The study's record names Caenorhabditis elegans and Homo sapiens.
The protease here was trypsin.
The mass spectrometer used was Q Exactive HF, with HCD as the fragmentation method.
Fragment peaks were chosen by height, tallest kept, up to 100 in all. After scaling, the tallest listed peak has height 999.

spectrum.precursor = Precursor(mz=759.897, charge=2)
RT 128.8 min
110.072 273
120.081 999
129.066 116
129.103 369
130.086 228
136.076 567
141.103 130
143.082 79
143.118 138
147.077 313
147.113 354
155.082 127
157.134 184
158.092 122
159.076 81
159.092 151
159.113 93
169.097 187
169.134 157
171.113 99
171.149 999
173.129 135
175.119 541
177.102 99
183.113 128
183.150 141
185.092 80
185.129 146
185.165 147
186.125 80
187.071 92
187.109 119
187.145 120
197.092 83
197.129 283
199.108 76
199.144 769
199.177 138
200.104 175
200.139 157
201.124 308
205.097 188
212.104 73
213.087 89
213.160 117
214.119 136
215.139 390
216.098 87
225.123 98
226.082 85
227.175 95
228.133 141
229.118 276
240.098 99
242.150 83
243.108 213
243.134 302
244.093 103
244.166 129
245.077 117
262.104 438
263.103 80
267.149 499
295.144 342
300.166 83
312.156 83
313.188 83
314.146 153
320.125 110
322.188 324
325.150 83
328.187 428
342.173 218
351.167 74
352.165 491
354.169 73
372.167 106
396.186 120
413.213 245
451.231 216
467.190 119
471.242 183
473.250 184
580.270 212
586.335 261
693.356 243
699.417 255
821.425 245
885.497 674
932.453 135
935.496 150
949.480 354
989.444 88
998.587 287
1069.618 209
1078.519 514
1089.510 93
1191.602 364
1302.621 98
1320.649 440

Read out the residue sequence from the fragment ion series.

Neutral mass 1517.779 Da (precursor m/z 759.897, 2+).

y ladder, starting at 19.018 for water plus a proton, read from the C-terminus:
y1 175.119: +156.101 = R
y2 322.188: +147.069 = F
y3 451.231: +129.043 = E
y4 580.270: +129.039 = E
y5 693.356: +113.086 = L/I
y6 821.425: +128.069 = Q
y7 949.480: +128.055 = Q
y8 1078.519: +129.039 = E
y9 1191.602: +113.083 = L/I
y10 1320.649: +129.047 = E
How far from the last y ion to MH+? 198.14 = perhaps V + V

b series from the N-terminal end, starting value H+ (1.007):
b2 199.144: +198.137 = perhaps V + V
b3 328.187: +129.043 = E

The steps fix [198.137 Da]ELEQQLEEFR, where a mass stands for residues that they leave open. L = Leu or Ile.

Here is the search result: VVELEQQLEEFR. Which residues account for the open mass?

198.137: VV, 198.137 by calculation
The peptide's calculated mass is 1517.773 Da.

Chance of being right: 0.99
Matched peaks:
- 171.149: a(2)
- 120.081: imm F
- 199.144: b(2)
- 175.119: y(1)
- 1078.519: y(8)
- 1320.649: y(10)
- 328.187: b(3)
- 1191.602: y(9)
- 949.480: y(7)
- 322.188: y(2)
- 821.425: y(6)
- 693.356: y(5)
- 451.231: y(3)
- 580.270: y(4)
- 932.453: y(7)-NH3
- 158.092: y(1)-NH3